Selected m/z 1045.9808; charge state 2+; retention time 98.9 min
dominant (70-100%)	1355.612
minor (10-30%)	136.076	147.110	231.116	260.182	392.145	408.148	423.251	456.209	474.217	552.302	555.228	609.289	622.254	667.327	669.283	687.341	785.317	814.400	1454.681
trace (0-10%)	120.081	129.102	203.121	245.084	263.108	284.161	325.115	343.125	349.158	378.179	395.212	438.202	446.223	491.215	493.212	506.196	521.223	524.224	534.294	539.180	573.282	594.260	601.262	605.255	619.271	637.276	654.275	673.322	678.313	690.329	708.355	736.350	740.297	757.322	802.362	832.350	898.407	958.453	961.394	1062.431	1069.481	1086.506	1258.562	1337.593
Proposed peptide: YN(deam)GSTIVPGDQGVDYETFK
ID confidence: 0.95
Formula: C93H135N21O34
Matched intensity: 43%
From protein: Coactosin-like protein (COTL1, A0A8V0XP83)
Taxon: Gallus gallus
Interpreted peaks: 147.110 [y1 +K], 687.341 [y5], 802.362 [y6 +D], 958.453 [y8 +GV], 1086.506 [y9 +Q], 601.262 [y10^2+ +D], 1258.562 [y11 +G], 1355.612 [y12 +P], 678.313 [y12^2+], 1454.681 [y13 +V], 637.276 [b6], 736.350 [b7 +V], 129.102 [y1-H2O], 1069.481 [y9-NH3], 1337.593 [y12-H2O], 898.407 [y17-NH3^2+], 506.196 [b5-H2O], 619.271 [b6-H2O], 609.289 [a6], 708.355 [a7], 120.081 [immonium F], 136.076 [immonium Y]

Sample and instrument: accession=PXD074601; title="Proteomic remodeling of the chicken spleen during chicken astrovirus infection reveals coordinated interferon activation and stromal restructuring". The sample originates from Gallus gallus. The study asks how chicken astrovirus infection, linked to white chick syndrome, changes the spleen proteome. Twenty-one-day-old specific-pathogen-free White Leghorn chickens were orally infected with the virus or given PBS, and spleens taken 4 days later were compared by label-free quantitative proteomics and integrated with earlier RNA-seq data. Recorded for this sample: strain: specific-pathogen-free White Leghorn; material: spleen; time: 4 days post-infection. The digest was prepared with trypsin. Which instrument? Q Exactive.